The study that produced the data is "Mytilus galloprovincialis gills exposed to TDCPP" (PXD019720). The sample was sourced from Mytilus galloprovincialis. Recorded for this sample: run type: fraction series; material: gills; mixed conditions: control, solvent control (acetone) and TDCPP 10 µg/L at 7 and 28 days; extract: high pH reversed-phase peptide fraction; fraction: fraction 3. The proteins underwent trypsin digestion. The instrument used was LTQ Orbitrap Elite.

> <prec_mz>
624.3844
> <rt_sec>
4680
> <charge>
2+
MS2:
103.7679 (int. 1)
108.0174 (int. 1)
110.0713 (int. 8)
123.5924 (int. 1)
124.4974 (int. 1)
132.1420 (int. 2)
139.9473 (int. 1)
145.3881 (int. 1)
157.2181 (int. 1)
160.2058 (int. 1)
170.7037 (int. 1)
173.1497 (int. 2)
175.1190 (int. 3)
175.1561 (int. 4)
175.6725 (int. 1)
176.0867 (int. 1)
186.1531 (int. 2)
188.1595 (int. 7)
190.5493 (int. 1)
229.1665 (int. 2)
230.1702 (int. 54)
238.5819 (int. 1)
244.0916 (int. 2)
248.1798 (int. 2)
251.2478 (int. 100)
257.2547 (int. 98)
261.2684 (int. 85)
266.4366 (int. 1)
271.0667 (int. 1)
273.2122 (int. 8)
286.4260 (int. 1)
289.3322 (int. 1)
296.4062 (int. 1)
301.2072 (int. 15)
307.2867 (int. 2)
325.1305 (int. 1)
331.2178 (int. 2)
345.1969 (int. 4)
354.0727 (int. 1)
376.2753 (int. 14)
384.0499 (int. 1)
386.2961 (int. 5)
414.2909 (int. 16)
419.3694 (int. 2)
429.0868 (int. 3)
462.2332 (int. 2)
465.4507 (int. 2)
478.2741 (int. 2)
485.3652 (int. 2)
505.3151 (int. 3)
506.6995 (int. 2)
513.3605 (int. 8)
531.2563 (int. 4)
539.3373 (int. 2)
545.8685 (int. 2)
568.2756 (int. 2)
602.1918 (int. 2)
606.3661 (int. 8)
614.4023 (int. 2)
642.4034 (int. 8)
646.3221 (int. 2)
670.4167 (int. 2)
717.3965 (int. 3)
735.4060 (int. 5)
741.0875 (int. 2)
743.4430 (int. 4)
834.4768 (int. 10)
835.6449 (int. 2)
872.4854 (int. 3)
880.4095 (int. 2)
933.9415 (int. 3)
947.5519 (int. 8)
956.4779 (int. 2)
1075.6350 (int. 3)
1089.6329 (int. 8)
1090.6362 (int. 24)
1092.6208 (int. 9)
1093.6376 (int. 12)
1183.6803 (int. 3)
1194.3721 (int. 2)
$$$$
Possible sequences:
  (+229.16)-AIVETEK(+229.16) [75%]
  (+229.16)-ALVETEK(+229.16) [25%]
Precursor neutral mass: 1246.754 Da
Fragment matches, taking the likeliest candidate: cleaved tag 230.1702, a1 273.2122, b1 301.2072, y1 376.2753, a2 386.2961, b2 414.2909, a3 485.3652, y2 505.3151, b3 513.3605, y3 606.3661, a4 614.4023, b4 642.4034, y4-H2O 717.3965, y4 735.4060, b5 743.4430, y5 834.4768, b6 872.4854, y6 947.5519